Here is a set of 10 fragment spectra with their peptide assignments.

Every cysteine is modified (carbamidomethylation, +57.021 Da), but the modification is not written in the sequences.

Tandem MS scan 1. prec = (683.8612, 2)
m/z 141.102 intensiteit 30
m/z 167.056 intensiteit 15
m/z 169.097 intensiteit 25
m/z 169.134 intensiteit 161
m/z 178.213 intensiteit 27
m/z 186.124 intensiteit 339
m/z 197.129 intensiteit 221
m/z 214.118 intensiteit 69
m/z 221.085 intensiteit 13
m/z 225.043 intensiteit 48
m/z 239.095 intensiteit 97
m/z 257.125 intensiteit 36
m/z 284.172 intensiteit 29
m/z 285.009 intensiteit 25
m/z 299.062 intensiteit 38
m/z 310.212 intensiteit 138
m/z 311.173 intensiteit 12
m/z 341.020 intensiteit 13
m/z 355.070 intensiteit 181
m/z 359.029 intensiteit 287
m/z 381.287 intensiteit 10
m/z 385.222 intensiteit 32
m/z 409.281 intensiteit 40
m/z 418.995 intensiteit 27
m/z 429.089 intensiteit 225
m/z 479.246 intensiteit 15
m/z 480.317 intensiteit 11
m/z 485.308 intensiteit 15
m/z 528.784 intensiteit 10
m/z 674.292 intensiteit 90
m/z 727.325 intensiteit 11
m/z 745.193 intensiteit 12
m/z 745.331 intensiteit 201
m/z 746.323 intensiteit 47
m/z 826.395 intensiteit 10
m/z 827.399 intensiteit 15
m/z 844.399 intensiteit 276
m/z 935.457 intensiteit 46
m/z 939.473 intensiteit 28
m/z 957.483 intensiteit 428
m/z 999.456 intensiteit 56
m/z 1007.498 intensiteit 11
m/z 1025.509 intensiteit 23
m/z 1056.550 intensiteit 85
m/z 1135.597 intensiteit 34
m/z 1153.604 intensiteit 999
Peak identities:
mz,ion
284.172,y2 +HK
385.222,y3 +T
674.292,y5 +CE
745.331,y6 +A
844.399,y7 +V
957.483,y8 +L
479.246,y8++
1056.550,y9 +V
528.784,y9++
1153.604,y10 +P
214.118,b2 +NV
311.173,b3 +P
727.325,y6-H2O
826.395,y7-H2O
939.473,y8-H2O
1135.597,y10-H2O
186.124,a2
169.134,int. VP-CO
197.129,int. VP
310.212,int. PVL
409.281,int. VPVL
480.317,int. PVLVA
First choice: NVPVLVACETHK (prob. 0.99)
Calculated mass: 1365.7075 Da
Mass error: +0.3 ppm
Neutral mass: 1365.708 Da

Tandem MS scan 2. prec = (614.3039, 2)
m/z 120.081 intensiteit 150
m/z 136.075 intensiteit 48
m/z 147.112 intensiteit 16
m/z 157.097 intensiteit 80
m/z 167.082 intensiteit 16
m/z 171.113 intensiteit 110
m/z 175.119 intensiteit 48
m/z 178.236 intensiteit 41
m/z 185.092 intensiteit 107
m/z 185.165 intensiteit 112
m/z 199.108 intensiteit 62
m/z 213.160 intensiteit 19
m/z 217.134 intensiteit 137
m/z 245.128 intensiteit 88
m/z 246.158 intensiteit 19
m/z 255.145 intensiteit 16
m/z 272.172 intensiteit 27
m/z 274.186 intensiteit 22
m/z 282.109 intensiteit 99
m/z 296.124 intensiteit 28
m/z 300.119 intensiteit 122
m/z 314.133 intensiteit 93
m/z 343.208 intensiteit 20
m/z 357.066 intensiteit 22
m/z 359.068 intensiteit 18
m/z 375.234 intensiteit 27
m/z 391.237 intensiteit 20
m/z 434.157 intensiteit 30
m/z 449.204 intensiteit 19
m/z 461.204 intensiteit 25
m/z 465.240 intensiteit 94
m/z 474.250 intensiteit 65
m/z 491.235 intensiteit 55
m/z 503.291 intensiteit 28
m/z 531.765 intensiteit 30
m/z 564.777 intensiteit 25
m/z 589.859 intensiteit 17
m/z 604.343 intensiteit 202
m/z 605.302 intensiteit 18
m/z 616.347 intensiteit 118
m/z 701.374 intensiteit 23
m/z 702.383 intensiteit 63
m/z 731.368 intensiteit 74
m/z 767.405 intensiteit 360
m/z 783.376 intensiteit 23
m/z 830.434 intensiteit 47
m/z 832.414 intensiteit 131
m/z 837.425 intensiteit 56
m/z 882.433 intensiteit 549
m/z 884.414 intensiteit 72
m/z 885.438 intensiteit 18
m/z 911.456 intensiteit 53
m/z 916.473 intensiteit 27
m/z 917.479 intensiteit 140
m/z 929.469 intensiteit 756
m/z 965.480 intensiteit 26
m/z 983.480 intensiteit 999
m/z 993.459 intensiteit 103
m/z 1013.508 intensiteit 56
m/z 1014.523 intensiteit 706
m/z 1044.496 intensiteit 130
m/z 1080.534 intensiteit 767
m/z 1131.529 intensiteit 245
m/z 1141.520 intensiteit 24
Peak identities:
mz,ion
274.186,y2 +RV
375.234,y3 +T
503.291,y4 +Q
604.343,y5 +T
767.405,y6 +Y
882.433,y7 +D
983.480,y8 +T
1080.534,y9 +P
245.128,b2 +FP
461.204,b4 +TD
531.765,y9-H2O++
217.134,a2
605.302,precursor-H2O++
171.113,int. PT-CO
199.108,int. PT
296.124,int. PTD-H2O
314.133,int. PTD
120.081,imm F
136.075,imm Y
First choice: FPTDYTQTRV (prob. 0.99)
Calculated mass: 1226.5932 Da
Mass error: +0.1 ppm
Neutral mass: 1226.593 Da

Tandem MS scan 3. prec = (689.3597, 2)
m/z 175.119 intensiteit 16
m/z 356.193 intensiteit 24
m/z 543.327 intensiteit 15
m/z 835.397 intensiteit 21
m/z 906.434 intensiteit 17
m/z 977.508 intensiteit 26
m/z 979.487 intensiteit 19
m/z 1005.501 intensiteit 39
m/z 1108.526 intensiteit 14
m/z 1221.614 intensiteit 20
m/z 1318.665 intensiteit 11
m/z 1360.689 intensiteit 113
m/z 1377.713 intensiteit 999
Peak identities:
mz,ion
175.119,y1 +R
543.327,y5
979.487,y9
1108.526,y10 +E
1221.614,y11 +L
835.397,b7
906.434,b8 +A
1005.501,b9 +V
356.193,y3-NH3
977.508,a9
1377.713,precursor
First choice: RLESGYEAVPTR (prob. 0.90)
Calculated mass: 1376.7048 Da
Mass error: +0.0 ppm
Neutral mass: 1376.705 Da

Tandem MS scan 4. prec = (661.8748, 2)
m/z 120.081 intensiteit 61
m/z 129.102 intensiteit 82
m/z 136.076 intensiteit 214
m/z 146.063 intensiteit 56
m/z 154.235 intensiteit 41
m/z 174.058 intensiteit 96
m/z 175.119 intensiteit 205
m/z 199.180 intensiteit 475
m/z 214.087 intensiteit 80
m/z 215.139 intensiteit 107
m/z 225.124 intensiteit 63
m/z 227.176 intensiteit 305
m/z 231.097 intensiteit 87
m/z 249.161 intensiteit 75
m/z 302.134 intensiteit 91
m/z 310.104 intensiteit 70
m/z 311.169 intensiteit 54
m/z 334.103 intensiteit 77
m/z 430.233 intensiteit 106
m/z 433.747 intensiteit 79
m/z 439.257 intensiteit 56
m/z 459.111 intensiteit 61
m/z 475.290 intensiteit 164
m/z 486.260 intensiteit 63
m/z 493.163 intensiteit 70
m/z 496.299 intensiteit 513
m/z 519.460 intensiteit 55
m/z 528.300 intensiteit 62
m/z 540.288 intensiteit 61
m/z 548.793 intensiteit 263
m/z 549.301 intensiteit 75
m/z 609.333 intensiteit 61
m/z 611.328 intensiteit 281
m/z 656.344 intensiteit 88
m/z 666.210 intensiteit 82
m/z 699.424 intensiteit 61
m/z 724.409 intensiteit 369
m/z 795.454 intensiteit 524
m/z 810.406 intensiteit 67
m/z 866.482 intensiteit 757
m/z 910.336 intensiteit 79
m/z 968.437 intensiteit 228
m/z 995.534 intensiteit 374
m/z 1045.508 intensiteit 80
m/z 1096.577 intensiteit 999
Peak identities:
mz,ion
175.119,y1 +R
496.299,y4 +HLA
611.328,y5 +D
724.409,y6 +L
795.454,y7 +A
866.482,y8 +A
433.747,y8++
995.534,y9 +E
1096.577,y10 +T
548.793,y10++
227.176,b2 +LL
528.300,b5 +TEA
439.257,b4-H2O
199.180,a2
215.139,int. LT
231.097,int. TE
302.134,int. TEA
First choice: LLTEAALDHLAR (prob. 0.99)
Calculated mass: 1321.7354 Da
Mass error: -0.3 ppm
Neutral mass: 1321.735 Da

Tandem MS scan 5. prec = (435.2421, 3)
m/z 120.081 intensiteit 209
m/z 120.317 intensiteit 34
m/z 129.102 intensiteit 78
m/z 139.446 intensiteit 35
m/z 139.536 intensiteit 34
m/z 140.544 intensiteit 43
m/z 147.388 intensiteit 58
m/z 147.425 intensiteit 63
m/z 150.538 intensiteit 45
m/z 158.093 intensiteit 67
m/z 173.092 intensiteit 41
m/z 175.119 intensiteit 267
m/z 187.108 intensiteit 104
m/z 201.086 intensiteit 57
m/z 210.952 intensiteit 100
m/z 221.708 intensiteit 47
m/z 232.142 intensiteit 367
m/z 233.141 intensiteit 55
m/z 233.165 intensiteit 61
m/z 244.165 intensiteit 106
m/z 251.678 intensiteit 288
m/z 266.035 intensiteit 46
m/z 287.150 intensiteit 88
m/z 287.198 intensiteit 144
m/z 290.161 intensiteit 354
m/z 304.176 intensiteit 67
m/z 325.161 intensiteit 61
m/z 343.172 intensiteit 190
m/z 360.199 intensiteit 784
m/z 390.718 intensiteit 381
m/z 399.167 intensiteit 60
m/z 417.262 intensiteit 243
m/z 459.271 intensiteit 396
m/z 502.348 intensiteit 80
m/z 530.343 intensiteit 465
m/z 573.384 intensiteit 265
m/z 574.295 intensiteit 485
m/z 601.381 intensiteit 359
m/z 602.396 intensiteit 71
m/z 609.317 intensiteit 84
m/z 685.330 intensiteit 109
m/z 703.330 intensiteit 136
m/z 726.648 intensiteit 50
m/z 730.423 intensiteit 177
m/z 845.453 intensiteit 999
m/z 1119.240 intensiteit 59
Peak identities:
mz,ion
175.119,y1 +R
232.142,y2 +G
360.199,y3 +Q
459.271,y4 +V
574.295,y5 +D
703.330,y6 +E
304.176,b2 +FR
417.262,b3 +L
530.343,b4 +I
601.381,b5 +A
730.423,b6 +E
845.453,b7 +D
158.093,y1-NH3
343.172,y3-NH3
685.330,y6-H2O
287.150,b2-NH3
502.348,a4
573.384,a5
173.092,int. AE-CO
201.086,int. AE
120.081,imm F
First choice: FRLIAEDVQGR (prob. 0.99)
Calculated mass: 1302.7044 Da
Mass error: +0.0 ppm
Protein match: Small ribosomal subunit protein eS1 (Q95V35)
Taxon: Spodoptera frugiperda
Neutral mass: 1302.704 Da

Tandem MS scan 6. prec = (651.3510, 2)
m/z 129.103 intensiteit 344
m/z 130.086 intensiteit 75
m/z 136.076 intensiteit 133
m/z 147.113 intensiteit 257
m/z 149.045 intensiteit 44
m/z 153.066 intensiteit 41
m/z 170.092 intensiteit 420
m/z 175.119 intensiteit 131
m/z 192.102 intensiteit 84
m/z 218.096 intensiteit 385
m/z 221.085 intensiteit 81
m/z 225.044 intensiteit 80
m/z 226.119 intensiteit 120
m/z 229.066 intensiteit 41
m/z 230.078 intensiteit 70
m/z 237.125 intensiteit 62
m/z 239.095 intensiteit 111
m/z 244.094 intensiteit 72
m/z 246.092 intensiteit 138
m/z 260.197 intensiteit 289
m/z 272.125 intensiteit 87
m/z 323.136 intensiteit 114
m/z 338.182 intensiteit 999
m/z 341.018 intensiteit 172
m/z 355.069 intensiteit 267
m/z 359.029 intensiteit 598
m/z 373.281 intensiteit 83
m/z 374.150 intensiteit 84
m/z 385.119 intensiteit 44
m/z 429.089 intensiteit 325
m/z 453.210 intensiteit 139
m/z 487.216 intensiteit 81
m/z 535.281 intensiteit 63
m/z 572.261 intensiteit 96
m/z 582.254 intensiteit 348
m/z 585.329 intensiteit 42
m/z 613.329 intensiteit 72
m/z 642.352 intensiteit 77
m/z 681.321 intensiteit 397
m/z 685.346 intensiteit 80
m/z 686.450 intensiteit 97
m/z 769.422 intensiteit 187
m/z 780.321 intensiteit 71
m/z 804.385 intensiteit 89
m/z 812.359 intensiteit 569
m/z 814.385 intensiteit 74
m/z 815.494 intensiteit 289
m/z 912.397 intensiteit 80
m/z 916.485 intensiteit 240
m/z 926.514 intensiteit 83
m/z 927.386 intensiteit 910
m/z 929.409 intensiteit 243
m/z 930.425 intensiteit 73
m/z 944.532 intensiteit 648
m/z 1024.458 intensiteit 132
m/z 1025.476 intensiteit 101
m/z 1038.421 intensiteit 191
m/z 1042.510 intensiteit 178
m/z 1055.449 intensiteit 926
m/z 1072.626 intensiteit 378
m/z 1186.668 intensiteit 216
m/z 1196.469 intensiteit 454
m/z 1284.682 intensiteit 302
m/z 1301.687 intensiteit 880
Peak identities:
mz,ion
147.113,y1 +K
260.197,y2 +L
373.281,y3 +I
686.450,y6 +ELA
815.494,y7 +E
944.532,y8 +E
1072.626,y9 +K
1186.668,y10 +N
230.078,b2 +DN
487.216,b4 +KE
1042.510,b9
129.103,y1-H2O
130.086,y1-NH3
926.514,y8-H2O
585.329,y10-NH3++
912.397,b8-NH3
1025.476,b9-NH3
642.352,precursor-H2O++
First choice: DNKEEELAILK (prob. 0.99)
Calculated mass: 1300.6874 Da
Mass error: +0.0 ppm
Protein match: G-patch domain and KOW motifs-containing protein (LOC113503309, A0A7E5WLG1)
Taxon: Trichoplusia ni
Neutral mass: 1300.687 Da

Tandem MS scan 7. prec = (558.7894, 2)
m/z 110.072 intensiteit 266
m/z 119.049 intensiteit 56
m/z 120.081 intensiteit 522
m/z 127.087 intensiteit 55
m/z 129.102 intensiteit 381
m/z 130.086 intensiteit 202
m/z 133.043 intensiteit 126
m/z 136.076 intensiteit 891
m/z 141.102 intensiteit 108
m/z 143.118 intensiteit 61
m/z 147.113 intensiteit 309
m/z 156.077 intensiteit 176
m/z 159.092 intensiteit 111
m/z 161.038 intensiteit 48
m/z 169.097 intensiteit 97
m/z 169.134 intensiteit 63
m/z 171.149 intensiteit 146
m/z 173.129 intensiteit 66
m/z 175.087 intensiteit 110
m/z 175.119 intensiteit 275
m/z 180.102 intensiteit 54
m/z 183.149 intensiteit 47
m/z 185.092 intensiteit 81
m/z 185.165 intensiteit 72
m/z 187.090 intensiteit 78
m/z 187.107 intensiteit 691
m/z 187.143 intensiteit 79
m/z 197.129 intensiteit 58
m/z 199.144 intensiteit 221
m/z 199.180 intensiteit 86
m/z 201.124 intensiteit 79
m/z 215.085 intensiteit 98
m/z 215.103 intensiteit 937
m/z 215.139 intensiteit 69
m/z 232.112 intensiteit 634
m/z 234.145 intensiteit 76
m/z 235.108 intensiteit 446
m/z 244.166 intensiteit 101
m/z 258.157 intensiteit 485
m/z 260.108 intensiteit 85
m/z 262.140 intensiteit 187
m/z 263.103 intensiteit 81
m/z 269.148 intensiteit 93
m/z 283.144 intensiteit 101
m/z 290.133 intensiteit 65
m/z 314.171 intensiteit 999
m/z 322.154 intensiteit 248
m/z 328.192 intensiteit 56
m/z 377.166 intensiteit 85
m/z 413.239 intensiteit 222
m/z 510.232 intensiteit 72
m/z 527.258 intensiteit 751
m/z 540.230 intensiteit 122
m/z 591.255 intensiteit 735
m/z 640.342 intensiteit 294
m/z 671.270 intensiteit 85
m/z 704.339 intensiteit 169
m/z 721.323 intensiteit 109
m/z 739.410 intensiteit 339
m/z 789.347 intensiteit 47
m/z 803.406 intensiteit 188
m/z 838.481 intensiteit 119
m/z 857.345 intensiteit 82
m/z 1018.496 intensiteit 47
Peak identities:
mz,ion
175.119,y1 +R
322.154,y2 +M[Oxidation]
591.255,y5 +PGD
704.339,y6 +I
803.406,y7 +V
215.103,b2 +DV
314.171,b3 +V
413.239,b4 +V
258.157,y2-CH4SO
527.258,y5-CH4SO
640.342,y6-CH4SO
739.410,y7-CH4SO
838.481,y8-CH4SO
187.107,a2
First choice: DVVVIPGDM[Oxidation]R (prob. 0.99)
Calculated mass: 1115.5645 Da
Mass error: -0.2 ppm
Neutral mass: 1115.564 Da

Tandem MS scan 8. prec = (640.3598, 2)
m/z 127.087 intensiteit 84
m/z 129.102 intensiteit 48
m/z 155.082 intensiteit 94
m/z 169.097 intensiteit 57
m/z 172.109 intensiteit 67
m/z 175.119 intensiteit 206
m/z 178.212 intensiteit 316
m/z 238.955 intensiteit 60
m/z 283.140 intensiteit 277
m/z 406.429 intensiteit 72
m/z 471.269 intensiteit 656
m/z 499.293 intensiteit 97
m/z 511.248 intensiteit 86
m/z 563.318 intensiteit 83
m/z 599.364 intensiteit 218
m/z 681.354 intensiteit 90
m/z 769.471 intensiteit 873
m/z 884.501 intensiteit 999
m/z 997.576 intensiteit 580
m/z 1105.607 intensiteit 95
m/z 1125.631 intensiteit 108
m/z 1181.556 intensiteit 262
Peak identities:
mz,ion
175.119,y1 +R
471.269,y4 +PAQ
599.364,y5 +K
769.471,y7 +GL
884.501,y8 +D
997.576,y9 +L
499.293,y9++
1125.631,y10 +Q
563.318,y10++
155.082,b2 +GP
283.140,b3 +Q
511.248,b5 +LD
681.354,b7 +GL
1105.607,b11
127.087,a2
169.097,int. PA
First choice: GPQLDGLKPAQR (prob. 0.99)
Calculated mass: 1278.7044 Da
Mass error: +0.5 ppm
Protein match: Hrp65 protein-like (LOC113497793, A0A7E5VYF5)
Taxon: Trichoplusia ni
Neutral mass: 1278.705 Da

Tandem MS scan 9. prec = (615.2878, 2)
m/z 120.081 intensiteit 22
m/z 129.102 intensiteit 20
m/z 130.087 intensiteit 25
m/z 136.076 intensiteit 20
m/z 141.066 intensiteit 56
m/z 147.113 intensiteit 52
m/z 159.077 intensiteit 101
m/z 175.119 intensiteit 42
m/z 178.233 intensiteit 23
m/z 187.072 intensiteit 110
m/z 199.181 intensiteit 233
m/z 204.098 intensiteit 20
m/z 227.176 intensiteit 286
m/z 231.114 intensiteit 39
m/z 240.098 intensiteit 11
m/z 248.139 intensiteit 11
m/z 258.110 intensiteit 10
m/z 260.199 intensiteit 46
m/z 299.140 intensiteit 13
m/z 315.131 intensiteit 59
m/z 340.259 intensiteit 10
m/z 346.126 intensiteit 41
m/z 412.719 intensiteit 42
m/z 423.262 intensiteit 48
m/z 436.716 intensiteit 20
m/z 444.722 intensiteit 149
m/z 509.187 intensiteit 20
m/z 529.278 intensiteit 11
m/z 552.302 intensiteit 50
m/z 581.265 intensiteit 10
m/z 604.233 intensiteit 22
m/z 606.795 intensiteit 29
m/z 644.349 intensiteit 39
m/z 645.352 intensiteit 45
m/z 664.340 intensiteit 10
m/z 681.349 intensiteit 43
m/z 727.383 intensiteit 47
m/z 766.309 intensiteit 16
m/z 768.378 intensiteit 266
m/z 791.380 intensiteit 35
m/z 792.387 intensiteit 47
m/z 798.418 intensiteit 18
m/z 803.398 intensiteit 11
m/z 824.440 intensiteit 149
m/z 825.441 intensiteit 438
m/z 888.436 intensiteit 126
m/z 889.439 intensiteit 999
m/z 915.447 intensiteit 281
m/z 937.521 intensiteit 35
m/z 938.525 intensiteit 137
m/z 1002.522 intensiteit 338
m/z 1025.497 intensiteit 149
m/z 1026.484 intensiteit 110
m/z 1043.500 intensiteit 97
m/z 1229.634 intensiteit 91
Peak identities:
mz,ion
147.113,y1 +K
260.199,y2 +L
423.262,y3 +Y
552.302,y4 +E
681.349,y5 +E
768.378,y6 +S
915.447,y7 +F
1043.500,y8 +Q
187.072,b2 +GE
315.131,b3 +Q
129.102,y1-H2O
130.087,y1-NH3
1025.497,y8-H2O
1026.484,y8-NH3
159.077,a2
346.126,int. SEE
509.187,int. SEEY
120.081,imm F
136.076,imm Y
First choice: GEQFSEEYLK (prob. 0.99)
Calculated mass: 1228.5612 Da
Mass error: -0.1 ppm
Protein match: Uncharacterized protein LOC113499552 (LOC113499552, A0A7E5W5V6)
Taxon: Trichoplusia ni
Neutral mass: 1228.561 Da

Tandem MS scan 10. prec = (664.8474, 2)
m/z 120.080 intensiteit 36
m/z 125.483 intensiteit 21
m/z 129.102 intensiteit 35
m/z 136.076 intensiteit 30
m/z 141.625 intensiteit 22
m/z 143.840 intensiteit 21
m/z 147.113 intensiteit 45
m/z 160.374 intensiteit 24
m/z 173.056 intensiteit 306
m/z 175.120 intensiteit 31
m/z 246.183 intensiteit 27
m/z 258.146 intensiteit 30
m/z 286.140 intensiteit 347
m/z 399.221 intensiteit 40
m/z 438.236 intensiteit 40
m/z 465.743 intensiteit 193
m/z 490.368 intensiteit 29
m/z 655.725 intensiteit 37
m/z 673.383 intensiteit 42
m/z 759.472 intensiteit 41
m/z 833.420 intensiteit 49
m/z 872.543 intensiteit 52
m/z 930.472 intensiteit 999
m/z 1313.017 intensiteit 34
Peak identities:
mz,ion
175.120,y1 +R
833.420,y7
930.472,y8 +P
465.743,y8++
286.140,b3 +TSP
399.221,b4 +I
258.146,a3
First choice: TSPIPTETVPMR (prob. 0.90)
Calculated mass: 1327.6806 Da
Mass error: -0.3 ppm
Neutral mass: 1327.680 Da

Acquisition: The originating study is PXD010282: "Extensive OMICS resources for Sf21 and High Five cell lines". The study's record names Spodoptera frugiperda and Trichoplusia ni. Protein digestion was performed with trypsin. Peaks come from MaxQuant's processed lists, in which most multiply charged fragments are given as 1+.